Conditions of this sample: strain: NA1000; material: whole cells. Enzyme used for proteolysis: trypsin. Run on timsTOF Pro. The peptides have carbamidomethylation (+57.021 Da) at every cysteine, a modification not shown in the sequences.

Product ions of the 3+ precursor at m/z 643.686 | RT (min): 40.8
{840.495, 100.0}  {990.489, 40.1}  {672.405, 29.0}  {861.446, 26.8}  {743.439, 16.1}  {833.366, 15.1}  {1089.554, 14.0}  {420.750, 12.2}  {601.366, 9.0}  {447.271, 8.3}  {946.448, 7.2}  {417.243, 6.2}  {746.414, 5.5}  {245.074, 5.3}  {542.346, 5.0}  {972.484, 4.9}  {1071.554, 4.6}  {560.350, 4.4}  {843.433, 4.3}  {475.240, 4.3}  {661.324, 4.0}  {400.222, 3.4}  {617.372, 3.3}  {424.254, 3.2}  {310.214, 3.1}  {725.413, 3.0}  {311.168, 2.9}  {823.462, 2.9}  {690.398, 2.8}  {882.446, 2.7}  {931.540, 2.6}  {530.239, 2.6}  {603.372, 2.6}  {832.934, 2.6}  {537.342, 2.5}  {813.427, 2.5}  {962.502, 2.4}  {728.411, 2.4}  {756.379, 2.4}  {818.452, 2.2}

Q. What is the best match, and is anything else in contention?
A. HPLVLGEDEVPAAALLER
Estimated confidence: 99%
Other candidates: none in contention

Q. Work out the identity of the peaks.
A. 310.214 [internal PLV]; 311.168 [internal PAAA]; 400.222 [y3-NH3]; 417.243 [y3]; 420.750 [y8++]; 424.254 [internal PAAAL]; 447.271 [b4]; 537.342 [internal PAAALL]; 542.346 [b5-H2O]; 560.350 [b5]; 601.366 [y5]; 617.372 [b6]; 672.405 [y6]; 728.411 [b7-H2O]; 743.439 [y7]; 746.414 [b7]; 823.462 [y8-NH3]; 840.495 [y8]; 843.433 [b8-H2O]; 861.446 [b8]; 972.484 [b9-H2O]; 990.489 [b9]; 1071.554 [b10-H2O]; 1089.554 [b10]